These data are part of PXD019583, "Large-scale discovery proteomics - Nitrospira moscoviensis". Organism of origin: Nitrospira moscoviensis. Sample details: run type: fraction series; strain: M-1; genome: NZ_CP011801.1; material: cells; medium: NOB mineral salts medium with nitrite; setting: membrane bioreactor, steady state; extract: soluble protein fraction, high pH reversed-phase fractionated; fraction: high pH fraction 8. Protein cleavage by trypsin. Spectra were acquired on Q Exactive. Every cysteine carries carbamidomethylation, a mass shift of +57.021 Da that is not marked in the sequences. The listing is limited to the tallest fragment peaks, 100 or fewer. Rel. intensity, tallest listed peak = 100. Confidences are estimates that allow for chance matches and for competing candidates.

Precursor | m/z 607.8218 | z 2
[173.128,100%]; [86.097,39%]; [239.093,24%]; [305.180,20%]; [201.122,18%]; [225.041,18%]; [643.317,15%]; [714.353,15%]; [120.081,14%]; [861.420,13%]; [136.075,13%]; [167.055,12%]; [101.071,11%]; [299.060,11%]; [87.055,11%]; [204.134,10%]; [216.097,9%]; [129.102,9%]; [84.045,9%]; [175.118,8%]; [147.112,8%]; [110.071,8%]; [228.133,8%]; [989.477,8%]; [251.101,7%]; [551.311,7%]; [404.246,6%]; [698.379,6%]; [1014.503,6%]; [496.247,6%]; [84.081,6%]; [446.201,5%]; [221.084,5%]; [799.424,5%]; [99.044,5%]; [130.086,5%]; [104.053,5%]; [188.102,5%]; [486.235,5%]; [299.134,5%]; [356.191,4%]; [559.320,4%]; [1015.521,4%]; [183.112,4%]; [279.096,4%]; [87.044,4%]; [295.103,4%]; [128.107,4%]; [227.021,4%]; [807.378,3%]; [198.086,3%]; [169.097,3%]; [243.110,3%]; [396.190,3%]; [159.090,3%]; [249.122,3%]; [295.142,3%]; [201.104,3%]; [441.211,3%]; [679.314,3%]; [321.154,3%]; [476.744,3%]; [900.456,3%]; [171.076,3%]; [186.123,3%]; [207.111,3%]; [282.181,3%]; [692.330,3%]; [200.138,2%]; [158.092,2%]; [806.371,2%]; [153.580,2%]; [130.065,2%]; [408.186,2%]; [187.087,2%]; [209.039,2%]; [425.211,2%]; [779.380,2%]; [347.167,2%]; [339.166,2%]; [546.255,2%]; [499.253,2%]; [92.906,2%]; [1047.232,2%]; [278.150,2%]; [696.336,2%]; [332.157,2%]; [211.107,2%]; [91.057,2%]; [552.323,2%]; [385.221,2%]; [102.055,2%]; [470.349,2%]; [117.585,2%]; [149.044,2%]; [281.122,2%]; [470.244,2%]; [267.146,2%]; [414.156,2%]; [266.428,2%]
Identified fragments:
| m/z | ion |
|---|---|
| 147.112 | y1 +K |
| 204.134 | y2 +G |
| 305.180 | y3 +T |
| 404.246 | y4 +V |
| 551.311 | y5 +F |
| 698.379 | y6 +F |
| 799.424 | y7 +T |
| 1014.503 | y9 +NT |
| 201.122 | b2 +SI |
| 129.102 | y1-H2O |
| 130.086 | y1-NH3 |
| 186.123 | y2-H2O |
| 183.112 | b2-H2O |
| 499.253 | b5-H2O |
| 173.128 | a2 |
| 396.190 | internal TFF |
| 84.081 | K-NH3 immonium |
| 86.097 | L/I immonium |
| 87.055 | N immonium |
| 120.081 | F immonium |
Proposed peptide: SINTTFFVTGK (prob. 99%)
Modifications: none; Precursor mass error: -4.3 ppm; Intensity explained: 43%; Cleavages seen: 8 of 10; Protein: Iron(III) dicitrate transport protein FecA (fecA, A0A0K2G9R9); Protein positions: 769-779; Species: Nitrospira moscoviensis; Order taken from the database: S1-I2, N3-T4